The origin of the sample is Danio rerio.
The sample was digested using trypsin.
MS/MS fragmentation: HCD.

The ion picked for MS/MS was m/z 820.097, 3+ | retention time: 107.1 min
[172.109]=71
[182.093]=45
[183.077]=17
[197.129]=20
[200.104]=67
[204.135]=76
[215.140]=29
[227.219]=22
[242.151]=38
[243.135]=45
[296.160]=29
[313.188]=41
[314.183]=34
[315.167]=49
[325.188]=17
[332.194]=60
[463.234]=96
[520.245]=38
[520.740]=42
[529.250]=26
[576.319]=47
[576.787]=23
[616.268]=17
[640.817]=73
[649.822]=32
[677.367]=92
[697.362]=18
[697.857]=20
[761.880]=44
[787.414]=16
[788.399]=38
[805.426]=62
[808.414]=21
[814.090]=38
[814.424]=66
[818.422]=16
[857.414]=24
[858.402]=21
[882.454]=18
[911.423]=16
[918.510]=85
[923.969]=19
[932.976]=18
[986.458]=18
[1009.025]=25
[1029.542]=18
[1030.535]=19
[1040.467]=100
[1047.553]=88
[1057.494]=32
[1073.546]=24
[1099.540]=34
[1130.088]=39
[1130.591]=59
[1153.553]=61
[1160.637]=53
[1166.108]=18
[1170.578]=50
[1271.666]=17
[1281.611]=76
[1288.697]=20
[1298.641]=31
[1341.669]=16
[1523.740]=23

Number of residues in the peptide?
It has 21 residues.

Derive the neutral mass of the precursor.
(m/z − 1.00728) × 3 = 2457.269 Da.

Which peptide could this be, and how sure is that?
QALESERNELQIELQTLMQGK - very strong, 99%

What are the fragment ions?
[(1040.467, "b9-NH3"), (463.234, "y4"), (677.367, "y6"), (1047.553, "y9"), (918.510, "y8"), (204.135, "y2"), (1281.611, "b11-NH3"), (640.817, "b11-H2O 2+"), (172.109, "a2"), (200.104, "b2"), (814.424, "p-NH3 3+"), (805.426, "y7"), (1153.553, "b10-NH3"), (332.194, "y3"), (1130.591, "y19 2+ isotope"), (1160.637, "y10"), (1170.578, "b10"), (315.167, "y3-NH3"), (576.319, "y5"), (182.093, "b2-H2O"), (243.135, "int LE"), (761.880, "b13-H2O 2+"), (520.740, "b9-NH3 2+"), (313.188, "b3"), (1130.088, "y19 2+"), (788.399, "y7-NH3"), (814.090, "p-H2O 3+"), (242.151, "int LQ"), (520.245, "b9-H2O 2+"), (314.183, "y3-H2O"), (1057.494, "b9"), (649.822, "b11 2+"), (1298.641, "b11"), (296.160, "b3-NH3"), (215.140, "int TL"), (529.250, "b9 2+"), (1009.025, "y17 2+"), (1073.546, "y18 2+"), (576.787, "b10-H2O 2+"), (1523.740, "b13-NH3"), (197.129, "int TL-H2O"), (1288.697, "y11"), (697.857, "b12-NH3 2+"), (1030.535, "y9-NH3"), (697.362, "b12-H2O 2+"), (882.454, "b15-H2O 2+"), (1029.542, "y9-H2O"), (932.976, "b16-H2O 2+"), (183.077, "b2-NH3"), (1271.666, "y11-NH3"), (818.422, "b14-H2O 2+"), (787.414, "y7-H2O"), (911.423, "b8-NH3")]

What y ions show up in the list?
y2, y3, y4, y5, y6, y7, y8, y9, y10, y11, y17, y18 and y19.

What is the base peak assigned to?
m/z 1040.467 is due to b9-NH3, that is, the first 9 residues (QALESERNE), charge 1+ after loss of ammonia.

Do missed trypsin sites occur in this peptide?
1, on the C-terminal side of R7.

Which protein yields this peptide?
Myosin-9 isoform X1 (myh9b, A0AC58J082), residues 1223 to 1243.